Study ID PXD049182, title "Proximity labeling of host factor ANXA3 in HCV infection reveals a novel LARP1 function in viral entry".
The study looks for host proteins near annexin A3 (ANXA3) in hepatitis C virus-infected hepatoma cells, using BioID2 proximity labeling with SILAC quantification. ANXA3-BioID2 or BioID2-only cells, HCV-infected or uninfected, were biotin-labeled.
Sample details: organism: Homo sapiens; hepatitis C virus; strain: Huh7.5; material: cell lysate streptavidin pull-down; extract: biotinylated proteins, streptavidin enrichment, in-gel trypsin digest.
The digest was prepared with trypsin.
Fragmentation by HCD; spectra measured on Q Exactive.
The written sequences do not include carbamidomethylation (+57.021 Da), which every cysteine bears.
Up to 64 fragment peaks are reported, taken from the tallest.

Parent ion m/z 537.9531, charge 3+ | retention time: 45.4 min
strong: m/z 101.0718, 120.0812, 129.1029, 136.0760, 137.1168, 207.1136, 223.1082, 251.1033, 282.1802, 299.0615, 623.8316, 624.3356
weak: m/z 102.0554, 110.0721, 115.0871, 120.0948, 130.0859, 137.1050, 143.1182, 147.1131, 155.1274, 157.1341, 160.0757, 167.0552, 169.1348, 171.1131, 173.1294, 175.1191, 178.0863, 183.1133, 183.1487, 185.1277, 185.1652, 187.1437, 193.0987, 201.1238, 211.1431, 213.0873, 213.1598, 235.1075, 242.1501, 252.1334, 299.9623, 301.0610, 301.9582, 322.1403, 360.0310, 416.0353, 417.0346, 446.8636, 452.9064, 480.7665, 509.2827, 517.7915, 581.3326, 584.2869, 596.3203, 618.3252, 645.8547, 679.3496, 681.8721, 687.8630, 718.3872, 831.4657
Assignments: 102.0554 (E immonium), 110.0721 (H immonium), 136.0760 (Y immonium), 185.1277 (y1), 223.1082 (a2), 251.1033 (b2), 282.1802 (y2), 322.1403 (b3), 509.2827 (y9++), 581.3326 (y5), 596.3203 (y11++), 645.8547 (y12++), 718.3872 (y6), 831.4657 (y7)
Sequence: SYAVSSSVLHGIEPR(+10)
Probability correct: 99%
Modified residues: a heavy SILAC label on R15; Chemical formula: C64[13C]6H112N16[15N]4O23; Calculated mass: 1610.8292 Da; Precursor mass error: +5.1 ppm; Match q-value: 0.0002; Precursor neutral mass: 1610.837 Da; Residues the ladder does not order: S1-Y2, S7-V8, G11-E13